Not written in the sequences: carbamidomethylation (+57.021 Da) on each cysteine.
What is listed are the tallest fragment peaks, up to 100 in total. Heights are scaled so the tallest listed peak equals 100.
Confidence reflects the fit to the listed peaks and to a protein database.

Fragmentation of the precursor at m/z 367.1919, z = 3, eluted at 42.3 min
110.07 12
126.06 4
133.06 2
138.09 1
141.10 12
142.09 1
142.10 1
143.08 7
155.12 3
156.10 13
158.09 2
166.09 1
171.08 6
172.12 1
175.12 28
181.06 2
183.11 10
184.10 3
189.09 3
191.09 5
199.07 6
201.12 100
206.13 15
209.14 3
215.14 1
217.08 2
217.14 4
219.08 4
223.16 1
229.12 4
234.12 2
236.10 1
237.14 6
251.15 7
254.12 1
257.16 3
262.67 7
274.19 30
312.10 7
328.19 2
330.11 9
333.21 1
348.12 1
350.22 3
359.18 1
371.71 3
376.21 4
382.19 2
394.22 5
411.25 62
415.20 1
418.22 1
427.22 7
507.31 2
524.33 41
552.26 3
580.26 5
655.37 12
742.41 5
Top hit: DIESMLHVR (very high)
Molecular formula: C46H78N14O15S
Calculated monoisotopic mass: 1098.5492 Da
Backbone bonds with an ion: 7 of 8
Protein: Raftlin-2 (RFTN2, Q52LD8)
Protein's organism: Homo sapiens
Order taken from the database: D1-I2
Assignments: y1 (175.12), y2 (274.19), y3 (411.25), y3++ (206.13), y4 (524.33), y4++ (262.67), y5 (655.37), y5++ (328.19), y6 (742.41), y6++ (371.71), b2 (229.12), y1-NH3 (158.09), y2-NH3 (257.16), y3-NH3 (394.22), y4-NH3 (507.31), y7-H2O++ (427.22), a2 (201.12), internal ES-CO (189.09), internal SM-CO (191.09), internal ES-H2O (199.07), internal HV-CO (209.14), internal ES (217.08), internal SM (219.08), internal LH-CO (223.16), internal HV (237.14), internal LH (251.15), internal ESM-H2O (330.11), internal ESM (348.12), internal LHV (350.22), internal MLH (382.19), immonium H (110.07)

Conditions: Sample from Homo sapiens. The fragmentation method was HCD.